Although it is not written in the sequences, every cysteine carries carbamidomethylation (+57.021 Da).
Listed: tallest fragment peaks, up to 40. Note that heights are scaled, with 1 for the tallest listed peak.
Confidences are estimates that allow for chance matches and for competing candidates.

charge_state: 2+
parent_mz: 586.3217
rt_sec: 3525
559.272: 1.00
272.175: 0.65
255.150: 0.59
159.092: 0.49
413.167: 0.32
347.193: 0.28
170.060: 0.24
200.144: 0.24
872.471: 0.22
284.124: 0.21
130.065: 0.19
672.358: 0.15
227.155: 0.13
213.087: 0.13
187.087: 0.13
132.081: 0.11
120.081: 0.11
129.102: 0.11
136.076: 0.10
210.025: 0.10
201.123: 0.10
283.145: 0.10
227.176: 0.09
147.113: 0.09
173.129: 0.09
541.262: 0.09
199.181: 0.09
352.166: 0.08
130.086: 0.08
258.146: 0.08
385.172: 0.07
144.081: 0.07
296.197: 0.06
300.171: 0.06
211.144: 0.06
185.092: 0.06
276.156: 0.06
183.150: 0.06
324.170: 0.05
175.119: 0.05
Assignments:
ion	m/z
y1-H2O	129.102
y1-NH3	130.086
y1	147.113
immonium W	159.092
LS-CO internal	173.129
LP-CO internal	183.150
PD-CO internal	185.092
LL-CO internal	199.181
LS internal	201.123
LP internal	211.144
PD internal	213.087
LL internal	227.176
y2-H2O	258.146
a2	272.175
y2	276.156
PDA internal	284.124
b2	300.171
y3	347.193
PDAE internal	413.167
y5-H2O	541.262
y5	559.272
y6	672.358
y8	872.471
Candidate peptides:
  WLSLLPDAEK, very high, 99%
Calculated mass: 1170.6285 Da; Mass error: +0.3 ppm; Explained intensity: 65%; Bonds covered: 6 of 9; Cleavage: one end was not made by the enzyme; Order not shown by the fragments: W1-L2, S3-L4, P6-D7

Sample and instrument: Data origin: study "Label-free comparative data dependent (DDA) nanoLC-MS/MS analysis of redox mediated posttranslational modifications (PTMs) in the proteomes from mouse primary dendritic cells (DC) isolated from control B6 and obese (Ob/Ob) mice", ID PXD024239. The analysed material came from Mus musculus. The proteins had been digested by trypsin. Data acquired on Q Exactive HF.